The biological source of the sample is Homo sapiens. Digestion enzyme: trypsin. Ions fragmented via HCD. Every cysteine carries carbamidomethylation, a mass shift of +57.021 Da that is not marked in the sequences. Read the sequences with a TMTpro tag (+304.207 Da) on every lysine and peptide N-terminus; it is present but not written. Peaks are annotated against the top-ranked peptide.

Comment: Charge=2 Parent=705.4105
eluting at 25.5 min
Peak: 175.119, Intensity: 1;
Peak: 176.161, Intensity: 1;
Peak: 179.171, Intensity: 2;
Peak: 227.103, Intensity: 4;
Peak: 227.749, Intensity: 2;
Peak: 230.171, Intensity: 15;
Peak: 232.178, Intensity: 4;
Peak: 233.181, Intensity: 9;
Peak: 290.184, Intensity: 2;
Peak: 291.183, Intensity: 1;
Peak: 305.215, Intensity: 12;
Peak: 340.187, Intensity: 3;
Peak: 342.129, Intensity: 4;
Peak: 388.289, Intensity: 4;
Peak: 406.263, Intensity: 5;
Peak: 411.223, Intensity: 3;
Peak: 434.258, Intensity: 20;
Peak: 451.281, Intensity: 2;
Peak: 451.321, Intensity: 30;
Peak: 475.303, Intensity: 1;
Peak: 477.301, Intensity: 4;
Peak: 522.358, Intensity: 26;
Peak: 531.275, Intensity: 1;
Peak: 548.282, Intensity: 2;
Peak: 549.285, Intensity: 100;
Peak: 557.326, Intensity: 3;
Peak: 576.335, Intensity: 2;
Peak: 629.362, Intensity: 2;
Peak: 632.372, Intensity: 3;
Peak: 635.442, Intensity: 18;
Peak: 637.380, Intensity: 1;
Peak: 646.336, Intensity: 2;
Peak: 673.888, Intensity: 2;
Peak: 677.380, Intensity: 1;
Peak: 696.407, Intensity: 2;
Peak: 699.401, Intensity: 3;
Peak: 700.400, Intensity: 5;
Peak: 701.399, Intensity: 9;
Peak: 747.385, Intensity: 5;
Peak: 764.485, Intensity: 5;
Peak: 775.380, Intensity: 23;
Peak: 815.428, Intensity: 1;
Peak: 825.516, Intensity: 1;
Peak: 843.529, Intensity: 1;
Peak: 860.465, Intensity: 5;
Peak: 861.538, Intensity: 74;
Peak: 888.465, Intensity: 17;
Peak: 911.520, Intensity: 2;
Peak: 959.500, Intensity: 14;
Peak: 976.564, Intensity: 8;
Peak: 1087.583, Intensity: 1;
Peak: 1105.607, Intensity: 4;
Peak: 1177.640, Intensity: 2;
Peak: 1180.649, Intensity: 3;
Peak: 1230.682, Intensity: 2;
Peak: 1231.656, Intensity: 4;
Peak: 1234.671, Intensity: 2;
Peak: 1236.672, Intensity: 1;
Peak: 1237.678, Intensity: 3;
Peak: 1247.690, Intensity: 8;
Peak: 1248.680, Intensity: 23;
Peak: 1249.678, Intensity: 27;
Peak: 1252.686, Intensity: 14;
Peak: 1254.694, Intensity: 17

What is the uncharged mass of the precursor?
In daltons, 1408.806, from (m/z − 1.00728) × 2.

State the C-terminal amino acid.
Lysine (K)

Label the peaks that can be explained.
451.321: y_1 +K
522.358: y_2 +A
635.442: y_3 +L
764.485: y_4 +E
861.538: y_5 +P
976.564: y_6 +D
434.258: b_1 +E
549.285: b_2 +D
646.336: b_3 +P
775.380: b_4 +E
888.465: b_5 +L
959.500: b_6 +A
843.529: y_5-H2O
531.275: b_2-H2O
406.263: a_1
747.385: a_4
860.465: a_5
696.407: precursor-H2O^2
227.103: internal PE
340.187: internal PEL
342.129: internal DPE
411.223: internal PELA
305.215: tag ion

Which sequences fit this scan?
EDPELAK
ID confidence: almost certain
Runners-up: nothing close

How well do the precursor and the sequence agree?
Calculated m/z: 705.4102; error: +0.4 ppm.

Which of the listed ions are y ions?
y1, y2, y3, y4, y5 and y6.

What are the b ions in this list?
b1, b2, b3, b4, b5 and b6.

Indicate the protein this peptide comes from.
E3 ubiquitin-protein ligase TRIP12 (TRIP12, Q14669), residues 826 to 832.